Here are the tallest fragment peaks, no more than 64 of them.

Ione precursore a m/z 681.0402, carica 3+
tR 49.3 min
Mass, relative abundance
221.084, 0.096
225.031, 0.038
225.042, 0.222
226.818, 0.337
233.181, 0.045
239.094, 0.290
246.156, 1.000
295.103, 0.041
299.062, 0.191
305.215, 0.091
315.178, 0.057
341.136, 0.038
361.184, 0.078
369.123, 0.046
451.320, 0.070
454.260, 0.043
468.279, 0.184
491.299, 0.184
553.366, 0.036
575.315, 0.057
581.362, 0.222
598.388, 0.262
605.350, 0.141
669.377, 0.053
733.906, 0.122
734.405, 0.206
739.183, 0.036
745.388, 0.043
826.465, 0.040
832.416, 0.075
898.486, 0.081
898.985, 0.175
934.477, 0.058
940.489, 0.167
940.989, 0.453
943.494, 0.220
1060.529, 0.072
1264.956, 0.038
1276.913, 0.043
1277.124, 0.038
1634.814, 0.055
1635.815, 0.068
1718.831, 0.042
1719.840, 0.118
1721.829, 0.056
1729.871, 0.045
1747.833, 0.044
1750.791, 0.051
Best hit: [+304.2071]-K[+304.2071]EDIDQEITN[+0.9840]AR (firm, 99%)
Mods: a TMTpro tag on the N-terminus, a TMTpro tag on K1 and deamidation on N10
Calculated monoisotopic mass: 2040.0984 Da
Precursor mass error: +0.2 ppm
Explained intensity: 35%
Protein match: Uncharacterized protein (Bd2005, Q6MLK3)
Residues: 46-57
Organism: Bdellovibrio bacteriovorus
Residues whose order the peaks leave open: K1-D3, I4-D5, I8-T9, A11-R12
Identified fragments: y2 at 246.156; intact tag at 305.215; y3 at 361.184; b3++ at 491.299; y5 at 575.315; b5++ at 605.350; b6++ at 669.377; b7++ at 733.906; b7++ 13C at 734.405; y7 at 832.416; b10++ at 898.486; y9 at 1060.529

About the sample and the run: Protein digestion was performed with trypsin. Note that the instrument was Orbitrap Fusion Lumos.